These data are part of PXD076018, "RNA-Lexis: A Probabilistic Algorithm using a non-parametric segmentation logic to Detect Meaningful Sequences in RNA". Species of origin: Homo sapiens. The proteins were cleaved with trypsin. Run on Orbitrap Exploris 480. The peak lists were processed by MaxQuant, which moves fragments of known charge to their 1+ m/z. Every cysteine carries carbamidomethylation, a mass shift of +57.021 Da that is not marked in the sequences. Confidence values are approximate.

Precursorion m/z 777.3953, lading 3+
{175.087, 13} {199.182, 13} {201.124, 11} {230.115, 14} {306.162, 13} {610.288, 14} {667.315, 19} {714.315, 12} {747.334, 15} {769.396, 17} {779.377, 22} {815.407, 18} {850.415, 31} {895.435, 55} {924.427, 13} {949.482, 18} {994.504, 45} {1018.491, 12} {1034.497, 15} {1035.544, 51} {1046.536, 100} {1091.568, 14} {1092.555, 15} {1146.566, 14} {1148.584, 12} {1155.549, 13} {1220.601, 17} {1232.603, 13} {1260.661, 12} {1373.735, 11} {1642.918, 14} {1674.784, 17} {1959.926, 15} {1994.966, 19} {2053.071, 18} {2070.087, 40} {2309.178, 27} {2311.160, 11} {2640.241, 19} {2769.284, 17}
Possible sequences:
- STAPVMDLLGLDAPVACSIANSK | 0.90
Modifications: only the fixed ones; Elemental formula: C99H168N26O34S2; Calculated mass: 2329.1658 Da; Cleavages seen: 6 of 22; Protein match: Stromal membrane-associated protein 2 (SMAP2, Q8WU79); Taxon: Homo sapiens; Residues the ladder does not order: S1-L8, L9-L11, D12-A13, C17-K23
Assignments: 779.377: y7; 815.407: b8; 850.415: y8; 949.482: y9; 1046.536: y10; 1232.603: y12; 2053.071: y20-18